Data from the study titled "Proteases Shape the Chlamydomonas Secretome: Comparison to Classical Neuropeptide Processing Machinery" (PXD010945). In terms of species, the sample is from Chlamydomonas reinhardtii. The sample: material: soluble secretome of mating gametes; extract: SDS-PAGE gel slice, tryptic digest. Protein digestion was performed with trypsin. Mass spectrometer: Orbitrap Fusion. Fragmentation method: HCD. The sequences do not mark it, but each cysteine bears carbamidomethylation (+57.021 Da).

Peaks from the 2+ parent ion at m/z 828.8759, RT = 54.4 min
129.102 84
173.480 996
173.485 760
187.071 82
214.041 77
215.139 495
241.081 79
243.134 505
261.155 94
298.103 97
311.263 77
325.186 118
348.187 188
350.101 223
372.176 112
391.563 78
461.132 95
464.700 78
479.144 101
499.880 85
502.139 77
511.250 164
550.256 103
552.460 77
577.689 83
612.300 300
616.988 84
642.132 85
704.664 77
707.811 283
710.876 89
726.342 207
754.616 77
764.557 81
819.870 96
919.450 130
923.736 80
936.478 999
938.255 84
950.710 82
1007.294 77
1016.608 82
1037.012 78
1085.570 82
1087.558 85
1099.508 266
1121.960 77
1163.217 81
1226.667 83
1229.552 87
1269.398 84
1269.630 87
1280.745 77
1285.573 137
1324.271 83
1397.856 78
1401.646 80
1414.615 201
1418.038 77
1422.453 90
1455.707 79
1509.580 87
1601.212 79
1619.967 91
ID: LEEGEM(diox)PLNTYSNK (confidence 0.90)
PTMs: dioxidation on M6; Formula: C69H109N17O28S; Precursor mass error: +1.4 ppm; Matched intensity: 49%
What each peak is:
129.102 84 y1-H2O
173.480 996 ?
173.485 760 ?
187.071 82 EG internal
214.041 77 ?
215.139 495 a2
241.081 79 ?
243.134 505 b2
261.155 94 y2
298.103 97 ?
311.263 77 ?
325.186 118 PLN internal
348.187 188 y3
350.101 223 GEM(diox) internal
372.176 112 b3
391.563 78 ?
461.132 95 ?
464.700 78 ?
479.144 101 EGEM(diox) internal
499.880 85 ?
502.139 77 ?
511.250 164 y4
550.256 103 y9^2+
552.460 77 ?
577.689 83 ?
612.300 300 y5
616.988 84 ?
642.132 85 ?
704.664 77 ?
707.811 283 y12^2+
710.876 89 ?
726.342 207 y6
754.616 77 ?
764.557 81 ?
819.870 96 precursor-H2O^2+
919.450 130 y8-NH3
923.736 80 ?
936.478 999 y8
938.255 84 ?
950.710 82 ?
1007.294 77 ?
1016.608 82 ?
1037.012 78 ?
1085.570 82 ?
1087.558 85 ?
1099.508 266 y9
1121.960 77 ?
1163.217 81 ?
1226.667 83 ?
1229.552 87 ?
1269.398 84 ?
1269.630 87 ?
1280.745 77 ?
1285.573 137 y11
1324.271 83 ?
1397.856 78 ?
1401.646 80 ?
1414.615 201 y12
1418.038 77 ?
1422.453 90 ?
1455.707 79 ?
1509.580 87 ?
1601.212 79 ?
1619.967 91 ?